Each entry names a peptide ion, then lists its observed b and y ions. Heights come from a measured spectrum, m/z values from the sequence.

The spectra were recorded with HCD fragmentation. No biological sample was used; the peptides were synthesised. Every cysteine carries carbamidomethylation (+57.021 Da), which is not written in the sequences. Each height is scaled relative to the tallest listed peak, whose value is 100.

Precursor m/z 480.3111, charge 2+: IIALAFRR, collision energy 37
175.119 100 y1
227.175 73 b2
275.166 6 y4++
298.213 40 b3
331.220 5 y2
331.708 14 y5++
367.227 40 y6++
411.297 2 b4
423.769 68 y7++
478.288 10 y3
482.334 2 b5
549.326 25 y4
629.402 1 b6
662.410 20 y5
733.447 73 y6
785.503 8 b7
846.531 13 y7

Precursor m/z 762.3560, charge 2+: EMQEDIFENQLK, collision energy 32
147.113 15 y1
260.197 16 y2
261.090 8 b2
388.255 11 y3
389.149 13 b3
389.708 1 y6++
502.298 40 y4
518.192 3 b4
631.341 40 y5
632.314 12 y10++
746.303 2 b6
778.409 100 y6
891.493 31 y7
893.371 1 b7
1006.520 46 y8
1135.563 40 y9
1263.622 11 y10

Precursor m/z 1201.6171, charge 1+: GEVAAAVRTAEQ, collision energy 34
147.076 21 y1
187.071 14 b2
286.140 36 b3
357.177 40 b4
428.214 46 b5
499.251 74 b6
598.320 30 b7
604.305 13 y5
754.421 44 b8
774.410 12 y7
855.468 15 b9
926.505 15 b10
1015.553 63 y10
1055.548 100 b11

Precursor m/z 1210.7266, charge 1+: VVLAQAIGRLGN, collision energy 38
133.061 7 y1
199.144 100 b2
303.166 9 y3
312.228 77 b3
383.265 54 b4
459.267 13 y4
511.324 25 b5
516.289 11 y5
582.361 63 b6
695.445 9 b7
908.568 35 b9
1078.673 12 b11

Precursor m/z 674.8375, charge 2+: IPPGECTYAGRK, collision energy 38
147.113 9 y1
211.144 13 b2
303.214 4 y2
360.235 4 y3
431.272 6 y4
521.243 4 y9++
569.769 56 y10++
594.336 9 y5
618.296 94 y11++
695.383 10 y6
855.414 16 y7
984.457 6 y8
1041.478 25 y9
1138.531 100 y10
1235.584 4 y11

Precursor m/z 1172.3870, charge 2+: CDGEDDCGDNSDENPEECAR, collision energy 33
175.119 7 y1
246.156 7 y2
276.065 8 b2
333.086 6 b3
406.187 26 y3
535.229 23 y4
577.156 7 b5
664.272 6 y5
692.183 6 b6
761.325 100 y6
875.368 29 y7
1004.410 13 y8
1119.437 22 y9
1320.512 6 y11

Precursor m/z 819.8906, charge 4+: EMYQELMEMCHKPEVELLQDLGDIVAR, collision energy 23
175.119 5 y1
246.156 7 y2
261.090 6 b2
345.224 18 y3
372.224 10 y7++
424.154 1 b3
429.738 2 y8++
458.309 13 y4
493.767 12 y9++
550.309 1 y10++
573.336 19 y5
630.357 100 y6
726.651 3 b17+++
743.441 17 y7
764.345 5 b18+++
785.428 2 y14++
807.032 8 b19+++
845.374 18 b20+++
858.468 30 y8
883.069 3 b21+++
902.076 2 b22+++
940.418 4 b23+++
986.527 11 y9
1006.157 4 y25+++
1089.472 10 b17++
1146.014 12 b18++
1210.044 4 b19++
1267.557 22 b20++
1410.123 2 b23++

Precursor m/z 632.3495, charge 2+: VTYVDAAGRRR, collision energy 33
175.119 100 y1
201.123 6 b2
331.220 7 y2
343.712 84 y6++
364.187 6 b3
532.291 10 y9++
545.294 8 b10++
582.815 4 y10++
933.479 7 b9
1089.580 36 b10